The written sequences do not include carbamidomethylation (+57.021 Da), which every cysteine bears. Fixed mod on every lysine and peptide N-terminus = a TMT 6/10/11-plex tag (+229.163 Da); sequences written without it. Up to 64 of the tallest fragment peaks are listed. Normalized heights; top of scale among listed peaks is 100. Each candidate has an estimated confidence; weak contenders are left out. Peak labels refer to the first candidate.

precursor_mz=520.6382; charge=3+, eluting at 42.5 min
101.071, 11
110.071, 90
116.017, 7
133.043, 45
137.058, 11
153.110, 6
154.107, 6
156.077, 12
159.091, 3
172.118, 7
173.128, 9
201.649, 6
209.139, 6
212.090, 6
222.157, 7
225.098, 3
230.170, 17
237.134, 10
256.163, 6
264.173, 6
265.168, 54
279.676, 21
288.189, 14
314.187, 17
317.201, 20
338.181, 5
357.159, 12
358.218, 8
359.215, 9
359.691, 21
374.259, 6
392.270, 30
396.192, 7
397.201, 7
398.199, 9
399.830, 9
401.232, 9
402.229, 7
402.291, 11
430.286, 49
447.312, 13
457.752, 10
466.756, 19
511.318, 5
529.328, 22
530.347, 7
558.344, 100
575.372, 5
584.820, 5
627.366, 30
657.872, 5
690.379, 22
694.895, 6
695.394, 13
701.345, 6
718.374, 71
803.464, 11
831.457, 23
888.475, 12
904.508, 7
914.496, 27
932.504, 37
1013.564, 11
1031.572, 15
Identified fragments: 558.344 is b3; 110.071 is imm(H); 718.374 is b4; 265.168 is y2(2+); 430.286 is b2; 133.043 is imm(C(cam)); 932.504 is b6; 914.496 is b6-H2O; 831.457 is b5; 690.379 is a4; 529.328 is y2; 317.201 is b1; 230.170 is whole tag; 1031.572 is b7; 402.291 is a2; 1013.564 is b7-H2O; 803.464 is a5; 101.071 is imm(Q); 904.508 is a6; 530.347 is a3; 701.345 is b4-NH3; 511.318 is y2-H2O
Best hit: SIQCLTVH[Oxidation]K (probable)
Mods: oxidation on H8; Elemental formula: C62[13C]8H120N16[15N]2O19S; Calculated mass: 1558.8907 Da; Protein: WD repeat-containing protein 1 (Wdr1, Q5RKI0); Location: 322-330; Species: Rattus norvegicus

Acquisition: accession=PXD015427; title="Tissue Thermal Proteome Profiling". Sample: Rattus norvegicus. Cleavage enzyme: trypsin. Fragment spectra were generated by HCD and measured on Q Exactive.